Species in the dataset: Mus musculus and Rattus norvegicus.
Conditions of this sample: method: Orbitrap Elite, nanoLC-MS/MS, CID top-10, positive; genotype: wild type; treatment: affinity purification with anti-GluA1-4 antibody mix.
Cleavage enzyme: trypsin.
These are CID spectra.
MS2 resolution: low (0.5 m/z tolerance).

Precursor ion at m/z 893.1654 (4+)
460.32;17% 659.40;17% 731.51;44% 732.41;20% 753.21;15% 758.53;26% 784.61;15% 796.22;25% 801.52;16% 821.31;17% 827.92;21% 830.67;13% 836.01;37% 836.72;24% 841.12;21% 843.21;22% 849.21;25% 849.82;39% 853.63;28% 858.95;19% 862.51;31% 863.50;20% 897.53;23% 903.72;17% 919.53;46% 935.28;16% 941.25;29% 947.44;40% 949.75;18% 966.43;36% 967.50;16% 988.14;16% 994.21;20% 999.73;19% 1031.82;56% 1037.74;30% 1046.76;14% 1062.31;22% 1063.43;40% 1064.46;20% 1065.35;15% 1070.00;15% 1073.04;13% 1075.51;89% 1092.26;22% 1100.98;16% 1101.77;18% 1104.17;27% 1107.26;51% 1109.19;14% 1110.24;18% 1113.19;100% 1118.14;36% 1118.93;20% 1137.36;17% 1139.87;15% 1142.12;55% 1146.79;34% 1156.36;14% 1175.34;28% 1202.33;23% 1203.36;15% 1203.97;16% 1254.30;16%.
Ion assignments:
y4 460.32
y7 731.51
y8 862.51
y9 919.53
y11 1063.43
b6 821.31
b18^2 1118.14
b19^2 1146.79
b20^2 1175.34
b22^2 1254.30
b26^3 947.44
b27^3 966.43
b29^3 1037.74
b30^3 1075.51
b31^3 1113.19
b8-18 1092.26
y23^2 or b8 1110.24
y7+i 732.41
y8+i 863.50
y11+i 1064.46
Top hit: KEC[+57.0215]ENC[+57.0215]DC[+71.0371]LQGFQLTHSLGGGTGSGMGTLLISK, uncertain